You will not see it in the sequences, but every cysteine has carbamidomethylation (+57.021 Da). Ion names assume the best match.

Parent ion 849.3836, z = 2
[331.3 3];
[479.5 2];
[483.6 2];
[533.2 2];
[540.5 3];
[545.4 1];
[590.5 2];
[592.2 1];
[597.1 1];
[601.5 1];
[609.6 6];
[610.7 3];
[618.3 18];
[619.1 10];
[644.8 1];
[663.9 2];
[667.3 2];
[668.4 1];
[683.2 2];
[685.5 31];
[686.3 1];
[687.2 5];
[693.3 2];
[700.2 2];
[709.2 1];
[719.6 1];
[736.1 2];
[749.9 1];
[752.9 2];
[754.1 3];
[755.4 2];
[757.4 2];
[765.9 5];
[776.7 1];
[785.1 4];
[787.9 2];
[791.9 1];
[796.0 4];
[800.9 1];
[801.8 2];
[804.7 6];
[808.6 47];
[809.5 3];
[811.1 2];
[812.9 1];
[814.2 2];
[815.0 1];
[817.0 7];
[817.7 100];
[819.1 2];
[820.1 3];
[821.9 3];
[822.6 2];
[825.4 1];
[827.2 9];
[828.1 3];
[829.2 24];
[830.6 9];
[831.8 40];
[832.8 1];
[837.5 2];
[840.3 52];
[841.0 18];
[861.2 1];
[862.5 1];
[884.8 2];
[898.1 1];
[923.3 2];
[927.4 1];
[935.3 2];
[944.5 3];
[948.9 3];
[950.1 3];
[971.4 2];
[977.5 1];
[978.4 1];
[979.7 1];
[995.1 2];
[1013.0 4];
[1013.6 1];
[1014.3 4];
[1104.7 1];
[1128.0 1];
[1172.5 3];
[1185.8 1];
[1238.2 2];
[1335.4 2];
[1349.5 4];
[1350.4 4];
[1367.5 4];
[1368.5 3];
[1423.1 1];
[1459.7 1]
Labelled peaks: {"331.3": "y2 +RR", "685.5": "y5 +KPE", "944.5": "y8 +GSD", "618.3": "y10²⁺ +QY", "754.1": "b6", "811.1": "b7 +G", "1367.5": "b12", "1349.5": "b12-H2O", "840.3": "parent-H2O²⁺", "686.3": "y5+i", "1368.5": "b12+i"}
ID: EAM(ox)DQYGSDKPERR
Match confidence: almost certain, 99%
Elemental formula: C68H108N22O27S; Matched intensity: 23%; Cleavages seen: 5 of 13; From protein: Aspartate--tRNA(Asp/Asn) ligase (aspS, B2UKU7); Protein positions: 284-297; Taxon: Akkermansia muciniphila; Residues the ladder does not order: E1-D4, Q5-Y6, S8-D9, K10-E12

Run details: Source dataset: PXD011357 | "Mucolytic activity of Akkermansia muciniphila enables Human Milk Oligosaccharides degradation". Species sampled: Akkermansia muciniphila ATCC BAA-835. Sample details: strain: Muc T (ATCC BAA-835); material: cells; genotype: wild type; medium: basal medium with 0.5% purified mucin; time: 15 h. Peptides were generated by digestion with trypsin. Tandem mass spectra were obtained on LTQ Orbitrap by means of CID fragmentation. The fragment scans are low resolution (about ±0.5 m/z).